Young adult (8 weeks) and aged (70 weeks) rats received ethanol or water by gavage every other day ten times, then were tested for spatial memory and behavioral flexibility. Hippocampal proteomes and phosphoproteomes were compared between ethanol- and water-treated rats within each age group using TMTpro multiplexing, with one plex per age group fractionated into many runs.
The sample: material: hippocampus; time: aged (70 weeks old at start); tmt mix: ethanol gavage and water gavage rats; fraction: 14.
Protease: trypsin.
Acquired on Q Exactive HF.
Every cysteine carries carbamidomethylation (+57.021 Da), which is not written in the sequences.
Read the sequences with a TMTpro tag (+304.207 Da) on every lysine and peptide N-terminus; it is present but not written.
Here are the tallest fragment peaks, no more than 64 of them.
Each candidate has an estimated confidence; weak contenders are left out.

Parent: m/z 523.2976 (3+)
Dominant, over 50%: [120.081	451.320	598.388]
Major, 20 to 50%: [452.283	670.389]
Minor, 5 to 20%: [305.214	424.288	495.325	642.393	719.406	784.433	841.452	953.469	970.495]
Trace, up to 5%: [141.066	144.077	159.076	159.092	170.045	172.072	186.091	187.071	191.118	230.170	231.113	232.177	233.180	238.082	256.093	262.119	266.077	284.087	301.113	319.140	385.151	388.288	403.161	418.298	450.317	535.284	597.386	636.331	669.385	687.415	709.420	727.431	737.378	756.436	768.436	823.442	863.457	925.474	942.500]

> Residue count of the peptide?
Its length is 8 residues.

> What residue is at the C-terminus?
Lysine, K.

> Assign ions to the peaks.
[(120.08, "imm(F)"), (144.08, "internal NG-28"), (159.08, "internal GE-28"), (172.07, "internal NG"), (187.07, "internal GE"), (262.12, "internal FN"), (301.11, "internal NGE"), (305.21, "intact tag"), (319.14, "internal FNG"), (424.29, "a1"), (451.32, "y1"), (452.28, "b1"), (495.33, "a2"), (598.39, "y2"), (642.39, "a3"), (670.39, "b3"), (709.42, "y3-18"), (727.43, "y3"), (756.44, "a4"), (784.43, "b4"), (823.44, "b5-18"), (841.45, "b5"), (942.50, "a6"), (953.47, "b6-17"), (970.50, "b6")]

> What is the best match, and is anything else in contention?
{"FAFNGEFK": "99%"}